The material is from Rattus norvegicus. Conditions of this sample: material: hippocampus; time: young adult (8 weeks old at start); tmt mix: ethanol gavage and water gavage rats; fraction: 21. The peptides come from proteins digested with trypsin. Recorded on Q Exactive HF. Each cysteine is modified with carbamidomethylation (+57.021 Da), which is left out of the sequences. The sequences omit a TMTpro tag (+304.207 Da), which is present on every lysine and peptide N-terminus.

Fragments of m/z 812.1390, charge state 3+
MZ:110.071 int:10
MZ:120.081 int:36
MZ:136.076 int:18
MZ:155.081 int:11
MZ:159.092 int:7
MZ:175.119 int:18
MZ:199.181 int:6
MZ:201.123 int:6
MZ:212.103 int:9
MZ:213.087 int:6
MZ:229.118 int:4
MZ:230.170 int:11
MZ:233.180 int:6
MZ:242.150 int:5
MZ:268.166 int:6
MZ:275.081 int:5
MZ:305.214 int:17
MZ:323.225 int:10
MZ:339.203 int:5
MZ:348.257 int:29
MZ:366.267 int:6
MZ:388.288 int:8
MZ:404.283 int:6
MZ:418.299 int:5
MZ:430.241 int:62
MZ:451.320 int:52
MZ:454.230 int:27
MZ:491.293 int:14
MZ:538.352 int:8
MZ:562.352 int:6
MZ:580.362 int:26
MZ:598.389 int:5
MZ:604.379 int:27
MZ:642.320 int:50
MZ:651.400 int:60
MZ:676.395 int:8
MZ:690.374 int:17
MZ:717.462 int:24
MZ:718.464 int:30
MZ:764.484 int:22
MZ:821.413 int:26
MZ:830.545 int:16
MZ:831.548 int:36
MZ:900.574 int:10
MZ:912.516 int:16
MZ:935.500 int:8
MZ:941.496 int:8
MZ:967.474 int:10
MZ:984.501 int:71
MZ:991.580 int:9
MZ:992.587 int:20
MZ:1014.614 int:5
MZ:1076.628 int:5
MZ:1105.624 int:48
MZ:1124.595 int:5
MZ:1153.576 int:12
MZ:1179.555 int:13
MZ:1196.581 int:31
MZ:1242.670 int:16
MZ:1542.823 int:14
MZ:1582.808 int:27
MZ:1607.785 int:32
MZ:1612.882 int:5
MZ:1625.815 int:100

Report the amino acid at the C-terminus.
Lysine, K.

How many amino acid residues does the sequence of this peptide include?
Length: 16 residues.

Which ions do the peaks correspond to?
y1	451.32
y2	580.36
y3	651.40
y4	764.48
y6	992.59
b1	491.29
b2	604.38
b3	717.46
b4	830.55
y2-H2O	562.35
internal-GLA	242.15
internal-PGL	268.17
internal-PGLA	339.20
internal-PGLAD	454.23
imm(W)	159.09
intact tag	305.21

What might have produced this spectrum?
{"WLLLCNPGLADLIAEK": "99%"}

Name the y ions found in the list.
y1, y2, y3, y4 and y6.

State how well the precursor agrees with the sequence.
The calculated m/z is 812.1390, so the error is 0.0 ppm.